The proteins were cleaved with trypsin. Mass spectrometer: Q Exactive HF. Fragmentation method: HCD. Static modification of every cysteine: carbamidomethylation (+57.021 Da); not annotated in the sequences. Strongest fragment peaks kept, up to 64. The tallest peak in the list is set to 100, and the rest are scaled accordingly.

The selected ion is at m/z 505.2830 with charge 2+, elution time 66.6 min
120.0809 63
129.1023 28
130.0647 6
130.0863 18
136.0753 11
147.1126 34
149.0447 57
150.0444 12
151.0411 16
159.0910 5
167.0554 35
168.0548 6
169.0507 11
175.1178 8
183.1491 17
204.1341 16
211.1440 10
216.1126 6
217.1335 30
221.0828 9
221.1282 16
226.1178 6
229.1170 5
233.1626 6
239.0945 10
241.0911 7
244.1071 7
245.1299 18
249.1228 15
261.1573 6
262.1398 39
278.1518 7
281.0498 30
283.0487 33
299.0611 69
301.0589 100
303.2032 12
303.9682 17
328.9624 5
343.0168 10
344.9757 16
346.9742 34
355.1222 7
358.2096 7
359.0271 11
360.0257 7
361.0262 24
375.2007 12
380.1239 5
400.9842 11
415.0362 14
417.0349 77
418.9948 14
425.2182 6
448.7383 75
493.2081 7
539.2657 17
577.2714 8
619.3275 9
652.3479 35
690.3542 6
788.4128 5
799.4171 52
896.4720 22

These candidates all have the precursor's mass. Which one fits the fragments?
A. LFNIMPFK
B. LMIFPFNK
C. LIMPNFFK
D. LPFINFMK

The answer is D. Series b and y, matched ions: 6 for A, 7 for B, 6 for C and 10 for D.

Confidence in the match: 99%
Annotated peaks: 120.0809 F immonium, 129.1023 y1-H2O, 130.0863 y1-NH3, 147.1126 y1, 183.1491 a2, 211.1440 b2, 278.1518 y2, 358.2096 b3, 375.2007 int. FIN, 425.2182 y3, 448.7383 y7^2, 539.2657 y4, 619.3275 int. PFINF, 652.3479 y5, 799.4171 y6, 896.4720 y7